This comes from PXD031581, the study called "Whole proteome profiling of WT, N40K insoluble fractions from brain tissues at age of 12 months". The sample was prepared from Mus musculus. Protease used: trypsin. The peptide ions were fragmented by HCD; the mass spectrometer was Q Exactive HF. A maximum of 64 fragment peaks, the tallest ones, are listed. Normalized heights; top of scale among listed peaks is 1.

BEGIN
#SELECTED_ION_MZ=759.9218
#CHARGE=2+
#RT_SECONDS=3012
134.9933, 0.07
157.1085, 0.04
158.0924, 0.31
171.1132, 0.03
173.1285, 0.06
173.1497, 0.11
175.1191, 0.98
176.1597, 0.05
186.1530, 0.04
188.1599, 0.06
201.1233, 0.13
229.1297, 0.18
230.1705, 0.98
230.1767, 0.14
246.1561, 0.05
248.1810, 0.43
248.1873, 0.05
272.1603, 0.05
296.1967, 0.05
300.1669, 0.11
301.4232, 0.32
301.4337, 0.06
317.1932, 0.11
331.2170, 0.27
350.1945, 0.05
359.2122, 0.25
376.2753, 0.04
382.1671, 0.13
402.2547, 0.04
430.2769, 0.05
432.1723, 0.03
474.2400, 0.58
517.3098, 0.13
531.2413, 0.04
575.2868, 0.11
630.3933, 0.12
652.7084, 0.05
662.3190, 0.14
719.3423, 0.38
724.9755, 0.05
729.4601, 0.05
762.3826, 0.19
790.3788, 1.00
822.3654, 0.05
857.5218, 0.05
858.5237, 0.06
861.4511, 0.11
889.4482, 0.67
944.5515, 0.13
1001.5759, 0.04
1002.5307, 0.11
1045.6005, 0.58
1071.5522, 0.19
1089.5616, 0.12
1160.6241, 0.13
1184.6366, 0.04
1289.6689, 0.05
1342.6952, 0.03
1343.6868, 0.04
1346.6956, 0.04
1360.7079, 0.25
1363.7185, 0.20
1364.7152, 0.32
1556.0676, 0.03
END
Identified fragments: 175.1191 = y1+ +R; 246.1561 = y2+ +A; 317.1932 = y3+ +A; 430.2769 = y4+ +L; 517.3098 = y5+ +S; 630.3933 = y6+ +L; 729.4601 = y7+ +V; 857.5218 = y9+ +GA; 944.5515 = y10+ +S; 1045.6005 = y11+ +T; 1160.6241 = y12+ +D; 359.2122 = b1+ +(+229.16)-E; 474.2400 = b2+ +D; 575.2868 = b3+ +T; 662.3190 = b4+ +S; 719.3423 = b5+ +G; 790.3788 = b6+ +A; 889.4482 = b7+ +V; 1002.5307 = b8+ +L; 1089.5616 = b9+ +S; 157.1085 = y1-H2O+; 158.0924 = y1-NH3+; 229.1297 = y2-NH3+; 300.1669 = y3-NH3+; 1071.5522 = b9-H2O+; 1184.6366 = b10-H2O+; 331.2170 = a1+; 762.3826 = a6+; 861.4511 = a7+; 171.1132 = int(AV); 173.1285 = int(LS-CO); 201.1233 = int(LS); 272.1603 = int(SLA); 230.1705 = cleaved tag
Shortlist:
1. (+229.16)-EDTSGAVLSLAAR (confidence 0.99)
Modifications: a TMT 6/10/11-plex tag on the N-terminus; Precursor error: +2.5 ppm; Intensity explained: 74%; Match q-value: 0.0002